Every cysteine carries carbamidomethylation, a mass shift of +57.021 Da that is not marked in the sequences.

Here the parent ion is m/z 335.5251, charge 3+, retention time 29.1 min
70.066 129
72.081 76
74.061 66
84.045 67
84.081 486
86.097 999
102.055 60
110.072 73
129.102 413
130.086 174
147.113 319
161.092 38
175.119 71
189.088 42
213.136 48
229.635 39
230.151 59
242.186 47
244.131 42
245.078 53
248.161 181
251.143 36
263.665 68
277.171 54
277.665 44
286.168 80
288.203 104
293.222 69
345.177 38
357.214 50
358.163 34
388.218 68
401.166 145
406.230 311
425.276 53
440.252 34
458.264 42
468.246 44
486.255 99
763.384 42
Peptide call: LKDELASTK (near certain, 99%)
Modified residues: none
Elemental formula: C43H77N11O16
Calculated monoisotopic mass: 1003.5550 Da
Mass error: -1.5 ppm
Explained intensity: 76%
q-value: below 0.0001
Source protein: B-cell receptor-associated protein 31 (Bcap31, Q61335)
Position in protein: 190-198
Species: Mus musculus
Observed mass: 1003.553 Da
Explained peaks:
70.066 129 unassigned
72.081 76 unassigned
74.061 66 y1++
84.045 67 Imm-E-H2O
84.081 486 Imm-K-NH3
86.097 999 Imm-L/I
102.055 60 Imm-E
110.072 73 unassigned
129.102 413 y1-H2O
130.086 174 y1-NH3
147.113 319 y1
161.092 38 internal ST-CO
175.119 71 unassigned
189.088 42 internal ST
213.136 48 unassigned
229.635 39 unassigned
230.151 59 y2-H2O
242.186 47 b2
244.131 42 internal KD
245.078 53 internal DE
248.161 181 y2
251.143 36 unassigned
263.665 68 unassigned
277.171 54 unassigned
277.665 44 unassigned
286.168 80 unassigned
288.203 104 unassigned
293.222 69 unassigned
345.177 38 unassigned
357.214 50 b3
358.163 34 internal DEL
388.218 68 y4-H2O
401.166 145 unassigned
406.230 311 y4
425.276 53 unassigned
440.252 34 unassigned
458.264 42 a4
468.246 44 b4-H2O
486.255 99 b4
763.384 42 y7

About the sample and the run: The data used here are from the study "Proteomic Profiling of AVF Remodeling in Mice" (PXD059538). Sample from Mus musculus. Experimental condition: material: inferior vena cava tissue; time: postoperative day 7. The protein sample was treated with trypsin for digestion. What were the spectra measured on? Q Exactive HF.